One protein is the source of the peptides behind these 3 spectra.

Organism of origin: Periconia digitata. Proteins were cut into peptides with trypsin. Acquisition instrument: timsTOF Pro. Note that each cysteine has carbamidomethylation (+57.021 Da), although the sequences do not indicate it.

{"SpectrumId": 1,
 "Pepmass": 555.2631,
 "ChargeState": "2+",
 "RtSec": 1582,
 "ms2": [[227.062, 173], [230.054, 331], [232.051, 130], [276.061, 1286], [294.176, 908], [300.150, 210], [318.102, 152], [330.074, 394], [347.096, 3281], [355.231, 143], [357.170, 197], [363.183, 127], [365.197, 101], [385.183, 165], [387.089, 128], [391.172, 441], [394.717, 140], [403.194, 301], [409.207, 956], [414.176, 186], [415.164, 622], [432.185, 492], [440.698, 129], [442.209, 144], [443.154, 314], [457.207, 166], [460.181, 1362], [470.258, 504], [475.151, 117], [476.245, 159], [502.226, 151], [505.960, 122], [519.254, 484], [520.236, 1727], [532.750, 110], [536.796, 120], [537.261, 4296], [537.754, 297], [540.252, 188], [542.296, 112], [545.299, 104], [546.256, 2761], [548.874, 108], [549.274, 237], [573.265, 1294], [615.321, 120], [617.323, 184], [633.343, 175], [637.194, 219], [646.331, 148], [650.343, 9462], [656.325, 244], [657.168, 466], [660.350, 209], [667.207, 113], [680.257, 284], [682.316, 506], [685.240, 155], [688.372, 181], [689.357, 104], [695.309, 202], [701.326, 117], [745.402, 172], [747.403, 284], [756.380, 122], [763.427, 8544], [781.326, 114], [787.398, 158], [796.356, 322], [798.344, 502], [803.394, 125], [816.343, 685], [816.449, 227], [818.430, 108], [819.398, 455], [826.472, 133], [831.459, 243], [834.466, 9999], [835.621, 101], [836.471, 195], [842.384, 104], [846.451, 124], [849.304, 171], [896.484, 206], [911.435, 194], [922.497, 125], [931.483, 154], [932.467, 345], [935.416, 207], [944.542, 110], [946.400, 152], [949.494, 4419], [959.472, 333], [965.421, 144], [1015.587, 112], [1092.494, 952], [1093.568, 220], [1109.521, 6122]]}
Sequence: CDALIQDFK
Posterior probability: 0.99
Matched peaks: y7 at 834.466, y5 at 650.343, y6 at 763.427, parent at 1109.521, y8 at 949.494, y4 at 537.261, b3 at 347.096, parent-H2O++ at 546.256, y4-NH3 at 520.236, b4 at 460.181, b5 at 573.265, b2 at 276.061, y3 at 409.207, y2 at 294.176, b7 at 816.343, internal-LIQD at 470.258, b7-H2O at 798.344, a4 at 432.185, y4-H2O at 519.254, y8-NH3 at 932.467, y7-H2O at 816.449, internal-DAL at 300.150, internal-IQD at 357.170, y6-H2O at 745.402, y8-H2O at 931.483, b8-NH3 at 946.400, internal-LIQ at 355.231, b6 at 701.326

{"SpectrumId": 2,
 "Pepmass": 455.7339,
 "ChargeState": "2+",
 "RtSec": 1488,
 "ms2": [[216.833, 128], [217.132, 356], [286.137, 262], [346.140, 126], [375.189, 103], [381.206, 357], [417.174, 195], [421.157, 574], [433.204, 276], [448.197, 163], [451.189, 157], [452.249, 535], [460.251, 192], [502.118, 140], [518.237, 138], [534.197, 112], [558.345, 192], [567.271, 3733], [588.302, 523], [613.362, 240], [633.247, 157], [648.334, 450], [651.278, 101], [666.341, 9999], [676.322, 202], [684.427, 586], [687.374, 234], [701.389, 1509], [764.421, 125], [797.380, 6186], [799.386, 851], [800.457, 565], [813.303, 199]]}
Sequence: LMVDAFSK
Posterior probability: 0.99
Matched peaks: y6 at 666.341, y7 at 797.380, y5 at 567.271, y4 at 452.249, y6-H2O at 648.334, y3 at 381.206, a2 at 217.132, internal-VDAF at 433.204, internal-VDA at 286.137, internal-MVDA at 417.174, internal-MVD at 346.140

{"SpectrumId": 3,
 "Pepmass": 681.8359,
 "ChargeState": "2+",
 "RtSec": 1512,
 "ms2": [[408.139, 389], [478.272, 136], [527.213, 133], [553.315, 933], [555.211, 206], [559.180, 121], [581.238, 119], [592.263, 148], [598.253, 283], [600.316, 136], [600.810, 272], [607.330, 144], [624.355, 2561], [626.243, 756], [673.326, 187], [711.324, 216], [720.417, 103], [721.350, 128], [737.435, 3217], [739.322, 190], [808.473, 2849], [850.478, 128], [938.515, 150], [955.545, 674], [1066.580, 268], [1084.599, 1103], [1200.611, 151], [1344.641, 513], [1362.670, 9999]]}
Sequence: YDEFAIAHQLR
Posterior probability: 0.99
Matched peaks: parent at 1362.670, y6 at 737.435, y7 at 808.473, y5 at 624.355, y9 at 1084.599, y4 at 553.315, b5 at 626.243, y8 at 955.545, b3 at 408.139, y9-H2O at 1066.580, b4 at 555.211, b6 at 739.322, parent-NH3++ at 673.326, y8-NH3 at 938.515, y5-NH3 at 607.330, y8++ at 478.272, y10++ at 600.316, a4 at 527.213, y6-NH3 at 720.417

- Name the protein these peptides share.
  Glutamate decarboxylase (PDIGIT_LOCUS9837, A0A9W4UKU9).

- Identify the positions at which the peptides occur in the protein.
  LMVDAFSK (100-107), YDEFAIAHQLR (410-420), CDALIQDFK (454-462).

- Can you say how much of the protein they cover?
  That is 28 of 529 residues, so 5%.